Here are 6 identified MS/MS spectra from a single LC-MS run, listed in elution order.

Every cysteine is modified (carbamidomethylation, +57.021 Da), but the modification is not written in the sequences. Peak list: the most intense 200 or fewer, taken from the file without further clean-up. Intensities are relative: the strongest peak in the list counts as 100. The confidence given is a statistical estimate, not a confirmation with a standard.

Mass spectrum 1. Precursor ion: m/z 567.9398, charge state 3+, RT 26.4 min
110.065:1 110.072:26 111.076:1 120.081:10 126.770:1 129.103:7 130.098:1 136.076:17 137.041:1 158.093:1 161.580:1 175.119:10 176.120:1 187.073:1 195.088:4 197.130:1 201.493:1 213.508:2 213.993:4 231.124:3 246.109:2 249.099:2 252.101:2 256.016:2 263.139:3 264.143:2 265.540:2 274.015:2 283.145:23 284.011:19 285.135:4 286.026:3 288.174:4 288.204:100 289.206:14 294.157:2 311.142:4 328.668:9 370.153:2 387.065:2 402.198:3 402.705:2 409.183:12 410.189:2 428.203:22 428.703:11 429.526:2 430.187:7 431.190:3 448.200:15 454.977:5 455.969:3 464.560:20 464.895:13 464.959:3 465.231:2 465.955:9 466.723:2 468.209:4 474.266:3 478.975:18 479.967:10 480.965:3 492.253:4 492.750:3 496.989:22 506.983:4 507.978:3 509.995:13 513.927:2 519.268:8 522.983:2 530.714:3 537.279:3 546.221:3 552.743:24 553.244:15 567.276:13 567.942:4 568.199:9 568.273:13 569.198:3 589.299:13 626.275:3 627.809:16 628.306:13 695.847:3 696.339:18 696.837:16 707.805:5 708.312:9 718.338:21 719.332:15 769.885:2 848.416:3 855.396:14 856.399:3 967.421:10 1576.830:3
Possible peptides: {"YFHGVN(+0.98)KHEDADIR": 0.99}
Matched peaks: 175.119 (y1); 288.204 (y2); 474.266 (y4); 589.299 (y5); 718.338 (y6); 855.396 (y7); 428.203 (y7^2); 492.253 (y8^2); 627.809 (y11^2); 696.339 (y12^2); 464.560 (y12^3); 311.142 (b2); 448.200 (b3); 707.805 (b12^2); 158.093 (y1-NH3); 430.187 (b3-H2O); 283.145 (a2); 567.942 (precursor^3); 187.073 (DA internal); 195.088 (HG internal); 285.135 (FH internal); 294.157 (HGV internal); 409.183 (HGVN(+0.98) internal); 110.072 (H immonium); 120.081 (F immonium); 136.076 (Y immonium); 111.076 (H immonium 13C); 176.120 (y1 13C); 289.206 (y2 13C); 410.189 (HGVN(+0.98) internal 13C); 428.703 (y7^2 13C); 431.190 (b3-H2O 13C); 464.895 (y12^3 13C); 465.231 (y12^3 13C2); 492.750 (y8^2 13C); 628.306 (y11^2 13C); 696.837 (y12^2 13C); 856.399 (y7 13C)

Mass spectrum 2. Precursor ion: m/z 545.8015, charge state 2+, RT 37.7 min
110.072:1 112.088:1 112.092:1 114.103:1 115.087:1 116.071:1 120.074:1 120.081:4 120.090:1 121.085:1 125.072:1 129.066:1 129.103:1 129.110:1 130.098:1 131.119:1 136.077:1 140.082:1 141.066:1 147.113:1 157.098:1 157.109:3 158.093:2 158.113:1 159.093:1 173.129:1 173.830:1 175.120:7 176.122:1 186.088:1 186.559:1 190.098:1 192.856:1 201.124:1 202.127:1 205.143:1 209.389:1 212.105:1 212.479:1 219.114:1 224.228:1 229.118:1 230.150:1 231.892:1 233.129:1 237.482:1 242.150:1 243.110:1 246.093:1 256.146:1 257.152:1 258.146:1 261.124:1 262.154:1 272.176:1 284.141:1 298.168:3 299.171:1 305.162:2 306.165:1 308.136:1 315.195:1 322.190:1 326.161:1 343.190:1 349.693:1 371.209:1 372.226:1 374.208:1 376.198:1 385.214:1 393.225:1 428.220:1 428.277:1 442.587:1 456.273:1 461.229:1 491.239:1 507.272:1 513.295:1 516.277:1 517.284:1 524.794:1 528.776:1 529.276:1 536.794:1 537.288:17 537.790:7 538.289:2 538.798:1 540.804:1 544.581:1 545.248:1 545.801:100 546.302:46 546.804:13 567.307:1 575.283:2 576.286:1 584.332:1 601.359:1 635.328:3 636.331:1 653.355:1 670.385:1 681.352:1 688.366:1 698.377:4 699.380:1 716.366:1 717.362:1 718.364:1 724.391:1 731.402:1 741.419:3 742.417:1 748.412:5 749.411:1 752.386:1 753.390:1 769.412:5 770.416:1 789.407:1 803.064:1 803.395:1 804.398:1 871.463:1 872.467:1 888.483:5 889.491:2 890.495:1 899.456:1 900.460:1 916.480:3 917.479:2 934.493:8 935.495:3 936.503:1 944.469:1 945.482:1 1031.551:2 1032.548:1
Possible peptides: {"RWLGANAFR": 0.99}
Matched peaks: 175.120 (y1); 322.190 (y2); 393.225 (y3); 507.272 (y4); 635.328 (y6); 748.412 (y7); 934.493 (y8); 343.190 (b2); 456.273 (b3); 513.295 (b4); 257.152 (b4^2); 584.332 (b5); 698.377 (b6); 349.693 (b6^2); 769.412 (b7); 385.214 (b7^2); 916.480 (b8); 157.109 (y1-H2O); 158.093 (y1-NH3); 305.162 (y2-NH3); 376.198 (y3-NH3); 326.161 (b2-NH3); 567.307 (b5-NH3); 681.352 (b6-NH3); 752.386 (b7-NH3); 899.456 (b8-NH3); 315.195 (a2); 428.277 (a3); 670.385 (a6); 741.419 (a7); 888.483 (a8); 536.794 (precursor-H2O^2); 537.288 (precursor-NH3^2); 545.801 (precursor^2); 129.066 (GA internal); 186.088 (AN internal); 219.114 (AF internal); 242.150 (LGA internal); 243.110 (GAN internal); 112.088 (R-NH3 immonium); 120.081 (F immonium); 159.093 (W immonium); 121.085 (F immonium 13C); 158.113 (y1-H2O 13C); 176.122 (y1 13C); 306.165 (y2-NH3 13C); 537.790 (precursor-NH3^2 13C); 538.289 (precursor-NH3^2 13C2); 546.302 (precursor^2 13C); 546.804 (precursor^2 13C2); 636.331 (y6 13C); 699.380 (b6 13C); 742.417 (a7 13C); 749.411 (y7 13C); 753.390 (b7-NH3 13C); 770.416 (b7 13C); 889.491 (a8 13C); 890.495 (a8 13C2); 900.460 (b8-NH3 13C); 917.479 (b8 13C); 935.495 (y8 13C); 936.503 (y8 13C2)

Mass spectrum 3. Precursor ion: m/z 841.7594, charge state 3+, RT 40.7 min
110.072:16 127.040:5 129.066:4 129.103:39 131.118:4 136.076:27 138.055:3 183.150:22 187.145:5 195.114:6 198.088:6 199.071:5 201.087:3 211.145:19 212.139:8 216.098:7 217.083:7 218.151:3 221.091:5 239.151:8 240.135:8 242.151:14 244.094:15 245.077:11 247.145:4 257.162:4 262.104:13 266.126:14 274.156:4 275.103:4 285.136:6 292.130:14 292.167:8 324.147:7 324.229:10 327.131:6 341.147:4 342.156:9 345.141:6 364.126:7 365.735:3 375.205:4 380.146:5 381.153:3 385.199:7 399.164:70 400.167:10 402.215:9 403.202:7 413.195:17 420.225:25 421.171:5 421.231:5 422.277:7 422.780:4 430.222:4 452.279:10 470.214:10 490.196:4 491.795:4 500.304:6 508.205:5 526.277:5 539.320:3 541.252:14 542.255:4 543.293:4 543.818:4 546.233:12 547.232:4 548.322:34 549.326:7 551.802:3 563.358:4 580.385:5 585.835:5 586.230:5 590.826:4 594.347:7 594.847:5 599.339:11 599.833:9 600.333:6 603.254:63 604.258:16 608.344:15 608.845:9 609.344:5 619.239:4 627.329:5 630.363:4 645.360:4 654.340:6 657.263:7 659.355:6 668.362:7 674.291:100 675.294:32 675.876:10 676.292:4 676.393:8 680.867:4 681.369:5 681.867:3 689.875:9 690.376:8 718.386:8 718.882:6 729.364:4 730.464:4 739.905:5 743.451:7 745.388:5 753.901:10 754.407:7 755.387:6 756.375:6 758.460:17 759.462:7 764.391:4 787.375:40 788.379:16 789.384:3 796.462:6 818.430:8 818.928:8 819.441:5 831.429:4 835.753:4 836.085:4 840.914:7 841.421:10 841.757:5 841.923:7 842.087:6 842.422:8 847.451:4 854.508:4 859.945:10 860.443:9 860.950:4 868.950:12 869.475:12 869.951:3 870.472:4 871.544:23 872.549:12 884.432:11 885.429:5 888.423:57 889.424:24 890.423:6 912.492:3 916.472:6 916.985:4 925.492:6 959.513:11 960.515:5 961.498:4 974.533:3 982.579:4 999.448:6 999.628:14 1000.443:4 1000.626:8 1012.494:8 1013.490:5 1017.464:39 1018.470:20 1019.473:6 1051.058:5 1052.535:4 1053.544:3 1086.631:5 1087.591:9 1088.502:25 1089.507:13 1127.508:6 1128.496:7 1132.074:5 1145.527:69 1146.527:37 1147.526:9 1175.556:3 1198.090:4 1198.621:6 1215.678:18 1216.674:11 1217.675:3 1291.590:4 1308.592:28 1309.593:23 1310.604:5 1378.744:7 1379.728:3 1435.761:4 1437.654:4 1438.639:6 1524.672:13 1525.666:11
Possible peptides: {"KYQKPIIQSEYGAETIAGFHQD": 0.99}
Matched peaks: 262.104 (y2); 399.164 (y3); 546.233 (y4); 603.254 (y5); 674.291 (y6); 787.375 (y7); 888.423 (y8); 1017.464 (y9); 1088.502 (y10); 1145.527 (y11); 1308.592 (y12); 1524.672 (y14); 1198.090 (y21^2); 292.167 (b2); 420.225 (b3); 548.322 (b4); 758.460 (b6); 871.544 (b7); 500.304 (b8^2); 1086.631 (b9); 543.818 (b9^2); 1215.678 (b10); 608.344 (b10^2); 1378.744 (b11); 689.875 (b11^2); 1435.761 (b12); 718.386 (b12^2); 753.901 (b13^2); 818.430 (b14^2); 868.950 (b15^2); 925.492 (b16^2); 244.094 (y2-H2O); 245.077 (y2-NH3); 381.153 (y3-H2O); 586.230 (y5-NH3); 657.263 (y6-NH3); 999.448 (y9-H2O); 1127.508 (y11-H2O); 1128.496 (y11-NH3); 274.156 (b2-H2O); 402.215 (b3-H2O); 403.202 (b3-NH3); 982.579 (b8-NH3); 491.795 (b8-NH3^2); 599.339 (b10-H2O^2); 599.833 (b10-NH3^2); 680.867 (b11-H2O^2); 745.388 (b13-NH3^2); 859.945 (b15-H2O^2); 916.985 (b16-NH3^2); 730.464 (a6); 835.753 (precursor-H2O^3); 841.757 (precursor^3); 129.066 (GA internal); 183.150 (PI-CO internal); 198.088 (QS-H2O internal); 199.071 (SE-H2O internal); 201.087 (AE internal); 211.145 (PI internal); 216.098 (QS internal); 217.083 (SE internal); 221.091 (YG internal); 242.151 (IQ internal); 257.162 (QK internal); 266.126 (HQ internal); 285.136 (FH internal); 292.130 (YQ internal); 324.229 (PII internal); 327.131 (QSE-H2O internal); 342.156 (GFH internal); 345.141 (QSE internal); 380.146 (SEY internal); 413.195 (FHQ internal); 421.171 (EYGA internal); 470.214 (GFHQ internal); 508.205 (QSEY internal); 539.320 (PIIQS internal); 668.362 (PIIQSE internal); 110.072 (H immonium); 136.076 (Y immonium); 400.167 (y3 13C); 421.231 (b3 13C); 547.232 (y4 13C); 549.326 (b4 13C); 600.333 (b10-NH3^2 13C); 604.258 (y5 13C); 608.845 (b10^2 13C); 609.344 (b10^2 13C2); 675.294 (y6 13C); 676.292 (y6 13C2); 681.369 (b11-H2O^2 13C); 681.867 (b11-H2O^2 13C2); 690.376 (b11^2 13C); 718.882 (b12^2 13C); 754.407 (b13^2 13C); 759.462 (b6 13C); 788.379 (y7 13C); 789.384 (y7 13C2); 818.928 (b14^2 13C); 836.085 (precursor-H2O^3 13C); 842.087 (precursor^3 13C); 842.422 (precursor^3 13C2); 860.443 (b15-H2O^2 13C); 860.950 (b15-H2O^2 13C2); 872.549 (b7 13C); 889.424 (y8 13C); 890.423 (y8 13C2); 1000.443 (y9-H2O 13C); 1018.470 (y9 13C); 1019.473 (y9 13C2); 1089.507 (y10 13C); 1146.527 (y11 13C); 1147.526 (y11 13C2); 1216.674 (b10 13C); 1217.675 (b10 13C2); 1309.593 (y12 13C); 1310.604 (y12 13C2); 1525.666 (y14 13C)

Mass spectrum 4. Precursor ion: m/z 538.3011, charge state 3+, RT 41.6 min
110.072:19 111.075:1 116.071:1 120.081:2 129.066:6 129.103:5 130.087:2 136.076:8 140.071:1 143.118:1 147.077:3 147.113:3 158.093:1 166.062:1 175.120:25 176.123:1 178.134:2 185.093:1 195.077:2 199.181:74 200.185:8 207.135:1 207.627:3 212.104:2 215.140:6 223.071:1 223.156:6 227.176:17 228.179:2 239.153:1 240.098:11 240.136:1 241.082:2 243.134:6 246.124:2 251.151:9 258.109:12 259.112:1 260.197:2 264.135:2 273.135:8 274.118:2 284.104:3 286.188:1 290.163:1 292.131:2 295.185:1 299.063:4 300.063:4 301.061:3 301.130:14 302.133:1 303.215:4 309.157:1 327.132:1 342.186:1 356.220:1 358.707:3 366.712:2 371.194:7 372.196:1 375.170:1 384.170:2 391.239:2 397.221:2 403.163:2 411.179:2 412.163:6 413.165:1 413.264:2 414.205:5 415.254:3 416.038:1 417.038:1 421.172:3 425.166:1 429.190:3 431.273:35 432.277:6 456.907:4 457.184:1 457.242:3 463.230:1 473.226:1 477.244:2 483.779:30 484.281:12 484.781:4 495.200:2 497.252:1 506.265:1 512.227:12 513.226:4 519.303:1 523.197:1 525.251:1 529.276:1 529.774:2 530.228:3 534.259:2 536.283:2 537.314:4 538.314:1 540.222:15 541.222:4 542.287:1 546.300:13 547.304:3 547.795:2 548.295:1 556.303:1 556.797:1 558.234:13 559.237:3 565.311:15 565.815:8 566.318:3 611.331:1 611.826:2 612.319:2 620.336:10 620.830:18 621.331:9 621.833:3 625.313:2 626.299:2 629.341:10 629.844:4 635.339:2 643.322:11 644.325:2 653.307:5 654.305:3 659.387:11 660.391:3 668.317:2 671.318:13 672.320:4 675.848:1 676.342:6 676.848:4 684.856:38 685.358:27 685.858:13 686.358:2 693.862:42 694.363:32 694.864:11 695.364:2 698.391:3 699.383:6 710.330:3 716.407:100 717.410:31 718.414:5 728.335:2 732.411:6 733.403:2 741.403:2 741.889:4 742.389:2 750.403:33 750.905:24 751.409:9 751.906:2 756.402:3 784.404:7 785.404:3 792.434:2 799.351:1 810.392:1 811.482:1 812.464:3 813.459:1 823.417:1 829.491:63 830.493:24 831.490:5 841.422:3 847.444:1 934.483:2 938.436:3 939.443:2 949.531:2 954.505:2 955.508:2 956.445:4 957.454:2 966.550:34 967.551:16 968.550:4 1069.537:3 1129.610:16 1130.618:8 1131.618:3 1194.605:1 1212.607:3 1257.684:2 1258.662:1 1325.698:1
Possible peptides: {"LLEQYHLGLDQKR": 0.99}
Matched peaks: 175.120 (y1); 303.215 (y2); 431.273 (y3); 546.300 (y4); 659.387 (y5); 716.407 (y6); 358.707 (y6^2); 829.491 (y7); 415.254 (y7^2); 966.550 (y8); 483.779 (y8^2); 1129.610 (y9); 565.311 (y9^2); 1257.684 (y10); 629.341 (y10^2); 693.862 (y11^2); 750.403 (y12^2); 227.176 (b2); 356.220 (b3); 784.404 (b6); 954.505 (b8); 158.093 (y1-NH3); 286.188 (y2-NH3); 413.264 (y3-H2O); 207.627 (y3-NH3^2); 529.276 (y4-NH3); 698.391 (y6-H2O); 699.383 (y6-NH3); 811.482 (y7-H2O); 812.464 (y7-NH3); 949.531 (y8-NH3); 556.303 (y9-H2O^2); 556.797 (y9-NH3^2); 620.336 (y10-H2O^2); 620.830 (y10-NH3^2); 684.856 (y11-H2O^2); 741.403 (y12-H2O^2); 741.889 (y12-NH3^2); 199.181 (a2); 756.402 (a6); 215.140 (LE-CO internal); 223.156 (HL-CO internal); 240.098 (EQ-H2O internal); 243.134 (LE internal); 251.151 (HL internal); 258.109 (EQ internal); 264.135 (QY-CO internal); 273.135 (YH-CO internal); 292.131 (QY internal); 301.130 (YH internal); 371.194 (LEQ internal); 403.163 (EQY-H2O internal); 421.172 (EQY internal); 429.190 (QYH internal); 534.259 (LEQY internal); 558.234 (EQYH internal); 110.072 (H immonium); 136.076 (Y immonium); 111.075 (H immonium 13C); 176.123 (y1 13C); 200.185 (a2 13C); 228.179 (b2 13C); 259.112 (EQ internal 13C); 302.133 (YH internal 13C); 372.196 (LEQ internal 13C); 432.277 (y3 13C); 484.281 (y8^2 13C); 484.781 (y8^2 13C2); 547.304 (y4 13C); 559.237 (EQYH internal 13C); 565.815 (y9^2 13C); 566.318 (y9^2 13C2); 621.331 (y10-NH3^2 13C); 621.833 (y10-NH3^2 13C2); 629.844 (y10^2 13C); 660.391 (y5 13C); 685.358 (y11-H2O^2 13C); 685.858 (y11-H2O^2 13C2); 686.358 (y11-H2O^2 13C3); 694.363 (y11^2 13C); 694.864 (y11^2 13C2); 695.364 (y11^2 13C3); 717.410 (y6 13C); 718.414 (y6 13C2); 742.389 (y12-NH3^2 13C); 750.905 (y12^2 13C); 751.409 (y12^2 13C2); 751.906 (y12^2 13C3); 785.404 (b6 13C); 830.493 (y7 13C); 831.490 (y7 13C2); 955.508 (b8 13C); 967.551 (y8 13C); 968.550 (y8 13C2); 1130.618 (y9 13C); 1131.618 (y9 13C2)

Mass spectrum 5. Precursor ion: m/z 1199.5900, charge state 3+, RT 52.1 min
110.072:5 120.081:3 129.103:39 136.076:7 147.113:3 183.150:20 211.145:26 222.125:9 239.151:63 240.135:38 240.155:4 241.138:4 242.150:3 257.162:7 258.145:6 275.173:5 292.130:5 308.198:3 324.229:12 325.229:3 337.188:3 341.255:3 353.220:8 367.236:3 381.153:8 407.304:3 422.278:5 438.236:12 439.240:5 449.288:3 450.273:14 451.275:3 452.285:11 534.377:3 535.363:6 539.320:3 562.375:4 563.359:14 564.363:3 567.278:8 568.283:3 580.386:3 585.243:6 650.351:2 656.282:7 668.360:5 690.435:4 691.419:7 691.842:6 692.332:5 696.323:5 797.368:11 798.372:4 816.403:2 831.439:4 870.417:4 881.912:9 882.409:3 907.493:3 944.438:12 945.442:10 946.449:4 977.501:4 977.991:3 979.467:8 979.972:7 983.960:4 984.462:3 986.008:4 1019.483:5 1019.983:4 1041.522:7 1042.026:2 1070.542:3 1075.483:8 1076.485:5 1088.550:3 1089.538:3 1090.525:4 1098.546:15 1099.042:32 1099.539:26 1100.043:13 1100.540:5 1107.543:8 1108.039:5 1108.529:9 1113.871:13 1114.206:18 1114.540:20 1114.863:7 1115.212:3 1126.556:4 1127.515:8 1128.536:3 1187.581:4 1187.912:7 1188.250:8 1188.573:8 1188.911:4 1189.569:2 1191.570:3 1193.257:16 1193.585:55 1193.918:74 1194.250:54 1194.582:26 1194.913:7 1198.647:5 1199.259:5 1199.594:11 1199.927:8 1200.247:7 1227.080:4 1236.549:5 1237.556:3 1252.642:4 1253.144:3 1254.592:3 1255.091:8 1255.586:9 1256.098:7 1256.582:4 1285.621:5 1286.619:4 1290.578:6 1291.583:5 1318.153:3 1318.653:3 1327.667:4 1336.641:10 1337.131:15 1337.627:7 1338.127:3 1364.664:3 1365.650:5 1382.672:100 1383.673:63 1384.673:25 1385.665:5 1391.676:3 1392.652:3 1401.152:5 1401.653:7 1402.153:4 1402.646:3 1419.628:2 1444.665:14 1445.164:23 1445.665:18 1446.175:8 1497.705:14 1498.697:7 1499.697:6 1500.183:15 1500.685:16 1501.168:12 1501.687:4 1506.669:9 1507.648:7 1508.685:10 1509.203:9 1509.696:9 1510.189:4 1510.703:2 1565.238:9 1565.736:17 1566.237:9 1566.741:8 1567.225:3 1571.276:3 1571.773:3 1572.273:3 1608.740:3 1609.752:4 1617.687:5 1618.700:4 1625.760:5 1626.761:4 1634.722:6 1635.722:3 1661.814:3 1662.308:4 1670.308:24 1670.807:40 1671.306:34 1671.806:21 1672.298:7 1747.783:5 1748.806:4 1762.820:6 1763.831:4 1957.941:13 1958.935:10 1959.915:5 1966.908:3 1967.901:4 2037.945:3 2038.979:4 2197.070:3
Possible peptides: {"QKPIIQSEYGAETIAGFHQDPPLMFTEEYQK with an M+1 precursor": 0.90}
Matched peaks: 147.113 (y1); 275.173 (y2); 438.236 (y3); 567.278 (y4); 696.323 (y5); 797.368 (y6); 944.438 (y7); 1075.483 (y8); 1285.621 (y10); 1382.672 (y11); 691.842 (y11^2); 1497.705 (y12); 1625.760 (y13); 1762.820 (y14); 881.912 (y14^2); 1966.908 (y16); 983.960 (y16^2); 2037.945 (y17); 1019.483 (y17^2); 1255.091 (y22^2); 1401.152 (y24^2); 1444.665 (y25^2); 1508.685 (y26^2); 1565.238 (y27^2); 1670.308 (y29^2); 1113.871 (y29^3); 257.162 (b2); 580.386 (b5); 986.008 (b18^2); 1107.543 (b20^2); 129.103 (y1-H2O); 258.145 (y2-NH3); 1364.664 (y11-H2O); 1365.650 (y11-NH3); 1608.740 (y13-NH3); 1500.183 (y26-NH3^2); 239.151 (b2-H2O); 240.135 (b2-NH3); 120.081 (b2-H2O^2); 337.188 (b3-NH3); 449.288 (b4-H2O); 450.273 (b4-NH3); 562.375 (b5-H2O); 563.359 (b5-NH3); 690.435 (b6-H2O); 691.419 (b6-NH3); 907.493 (b8-NH3); 1327.667 (b12-NH3); 977.501 (b18-NH3^2); 1041.522 (b19-NH3^2); 2197.070 (b20-NH3); 1098.546 (b20-H2O^2); 1099.042 (b20-NH3^2); 1252.642 (b23-NH3^2); 1318.153 (b24-NH3^2); 1391.676 (b25-NH3^2); 1193.257 (precursor-H2O^3); 1193.585 (precursor-NH3^3); 1199.259 (precursor^3); 183.150 (PI-CO internal); 211.145 (PI internal); 242.150 (IQ internal); 292.130 (YQ internal); 308.198 (PPL internal); 324.229 (PII internal); 381.153 (HQD internal); 439.240 (PPLM internal); 452.285 (PIIQ internal); 539.320 (PIIQS internal); 668.360 (PIIQSE internal); 110.072 (H immonium); 136.076 (Y immonium); 240.155 (b2-H2O 13C); 241.138 (b2-NH3 13C); 325.229 (PII internal 13C); 451.275 (b4-NH3 13C); 564.363 (b5-NH3 13C); 568.283 (y4 13C); 798.372 (y6 13C); 882.409 (y14^2 13C); 945.442 (y7 13C); 946.449 (y7 13C2); 984.462 (y16^2 13C); 1019.983 (y17^2 13C); 1042.026 (b19-NH3^2 13C); 1076.485 (y8 13C); 1099.539 (b20-NH3^2 13C); 1100.043 (b20-NH3^2 13C2); 1100.540 (b20-NH3^2 13C3); 1108.039 (b20^2 13C); 1114.206 (y29^3 13C); 1114.540 (y29^3 13C2); 1193.918 (precursor-NH3^3 13C); 1194.250 (precursor-NH3^3 13C2); 1194.582 (precursor-NH3^3 13C3); 1199.594 (precursor^3 13C); 1199.927 (precursor^3 13C2); 1253.144 (b23-NH3^2 13C); 1255.586 (y22^2 13C); 1256.098 (y22^2 13C2); 1286.619 (y10 13C); 1318.653 (b24-NH3^2 13C); 1383.673 (y11 13C); 1384.673 (y11 13C2); 1385.665 (y11 13C3); 1401.653 (y24^2 13C); 1402.153 (y24^2 13C2); 1402.646 (y24^2 13C3); 1445.164 (y25^2 13C); 1445.665 (y25^2 13C2); 1446.175 (y25^2 13C3); 1498.697 (y12 13C); 1499.697 (y12 13C2); 1500.685 (y26-NH3^2 13C); 1565.736 (y27^2 13C); 1566.237 (y27^2 13C2); 1566.741 (y27^2 13C3); 1609.752 (y13-NH3 13C); 1626.761 (y13 13C); 1670.807 (y29^2 13C); 1671.306 (y29^2 13C2); 1671.806 (y29^2 13C3); 1763.831 (y14 13C); 1967.901 (y16 13C)

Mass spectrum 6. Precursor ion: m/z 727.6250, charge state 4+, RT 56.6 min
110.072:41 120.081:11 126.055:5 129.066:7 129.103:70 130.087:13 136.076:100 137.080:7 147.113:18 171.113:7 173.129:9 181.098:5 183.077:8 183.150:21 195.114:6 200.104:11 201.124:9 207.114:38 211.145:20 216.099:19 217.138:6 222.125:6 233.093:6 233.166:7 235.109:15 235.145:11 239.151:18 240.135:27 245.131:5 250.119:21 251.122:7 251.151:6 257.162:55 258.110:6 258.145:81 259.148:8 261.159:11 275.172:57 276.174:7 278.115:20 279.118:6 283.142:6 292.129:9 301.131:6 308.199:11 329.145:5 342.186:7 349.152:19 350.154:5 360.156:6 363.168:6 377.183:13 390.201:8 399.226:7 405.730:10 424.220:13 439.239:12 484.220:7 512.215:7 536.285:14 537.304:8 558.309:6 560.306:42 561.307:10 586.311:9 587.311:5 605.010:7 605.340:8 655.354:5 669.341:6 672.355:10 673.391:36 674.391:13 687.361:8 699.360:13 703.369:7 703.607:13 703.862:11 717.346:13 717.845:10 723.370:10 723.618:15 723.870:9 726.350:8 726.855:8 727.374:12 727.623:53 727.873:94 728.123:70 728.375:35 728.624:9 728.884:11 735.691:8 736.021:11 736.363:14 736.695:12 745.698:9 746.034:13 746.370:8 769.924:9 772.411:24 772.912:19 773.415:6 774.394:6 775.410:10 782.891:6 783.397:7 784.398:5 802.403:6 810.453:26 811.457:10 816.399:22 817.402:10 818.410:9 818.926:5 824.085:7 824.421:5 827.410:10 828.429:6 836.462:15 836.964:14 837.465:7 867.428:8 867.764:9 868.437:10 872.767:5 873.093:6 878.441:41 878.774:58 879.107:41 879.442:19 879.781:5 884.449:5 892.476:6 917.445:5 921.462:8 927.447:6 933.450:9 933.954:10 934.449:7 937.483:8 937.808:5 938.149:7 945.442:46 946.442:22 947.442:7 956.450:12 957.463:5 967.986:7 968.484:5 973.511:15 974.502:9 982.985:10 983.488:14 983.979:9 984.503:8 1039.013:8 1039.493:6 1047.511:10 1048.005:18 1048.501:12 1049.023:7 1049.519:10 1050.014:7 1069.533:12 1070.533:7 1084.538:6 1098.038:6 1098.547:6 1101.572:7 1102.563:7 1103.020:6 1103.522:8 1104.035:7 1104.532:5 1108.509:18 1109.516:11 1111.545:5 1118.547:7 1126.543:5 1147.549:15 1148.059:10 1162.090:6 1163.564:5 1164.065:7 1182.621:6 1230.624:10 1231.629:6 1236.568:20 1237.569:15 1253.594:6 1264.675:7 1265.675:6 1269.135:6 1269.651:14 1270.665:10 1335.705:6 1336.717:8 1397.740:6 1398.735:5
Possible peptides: {"PPLMFTEEYQKSLLEQYHLGLDQK": 0.98}
Matched peaks: 147.113 (y1); 275.172 (y2); 390.201 (y3); 560.306 (y5); 673.391 (y6); 810.453 (y7); 405.730 (y7^2); 973.511 (y8); 1101.572 (y9); 1230.624 (y10); 672.355 (y11^2); 772.411 (y13^2); 836.462 (y14^2); 867.428 (y21^3); 937.483 (y23^3); 195.114 (b2); 308.199 (b3); 439.239 (b4); 586.311 (b5); 687.361 (b6); 816.399 (b7); 945.442 (b8); 1108.509 (b9); 1236.568 (b10); 782.891 (b13^2); 967.986 (b16^2); 1049.519 (b17^2); 745.698 (b18^3); 783.397 (b19^3); 802.403 (b20^3); 878.441 (b22^3); 129.103 (y1-H2O); 130.087 (y1-NH3); 257.162 (y2-H2O); 258.145 (y2-NH3); 1084.538 (y9-NH3); 669.341 (b6-H2O); 717.346 (b12-H2O^2); 917.445 (a8); 723.370 (precursor-NH3^4); 727.623 (precursor^4); 171.113 (LG internal); 173.129 (SL-CO internal); 183.150 (PL-CO internal); 201.124 (SL internal); 211.145 (PL internal); 217.138 (LM-CO internal); 245.131 (LM internal); 251.122 (MF-CO internal); 251.151 (HL internal); 258.110 (EQ internal); 279.118 (MF internal); 292.129 (YQ internal); 301.131 (YH internal); 342.186 (PLM internal); 399.226 (LGLD internal); 110.072 (H immonium); 120.081 (F immonium); 136.076 (Y immonium); 137.080 (Y immonium 13C); 259.148 (y2-NH3 13C); 276.174 (y2 13C); 561.307 (y5 13C); 587.311 (b5 13C); 674.391 (y6 13C); 717.845 (b12-H2O^2 13C); 723.618 (precursor-NH3^4 13C); 723.870 (precursor-NH3^4 13C2); 727.873 (precursor^4 13C); 728.123 (precursor^4 13C2); 728.375 (precursor^4 13C3); 746.034 (b18^3 13C); 746.370 (b18^3 13C2); 772.912 (y13^2 13C); 773.415 (y13^2 13C2); 811.457 (y7 13C); 817.402 (b7 13C); 818.410 (b7 13C2); 836.964 (y14^2 13C); 837.465 (y14^2 13C2); 867.764 (y21^3 13C); 878.774 (b22^3 13C); 879.107 (b22^3 13C2); 879.442 (b22^3 13C3); 946.442 (b8 13C); 947.442 (b8 13C2); 968.484 (b16^2 13C); 1050.014 (b17^2 13C); 1109.516 (b9 13C); 1231.629 (y10 13C); 1237.569 (b10 13C)
Likely also present: AYNYVAQEVDDYHAFQTLTHIYNK, charge 4, m/z 726.60; its peaks: 235.109 (b2); 261.159 (y2); 349.152 (b3); 424.220 (y3); 512.215 (b4); 537.304 (y4); 775.410 (y6); 1264.675 (y10); 1335.705 (y11)

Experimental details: Origin (species): Homo sapiens. Note that fragmentation was by HCD.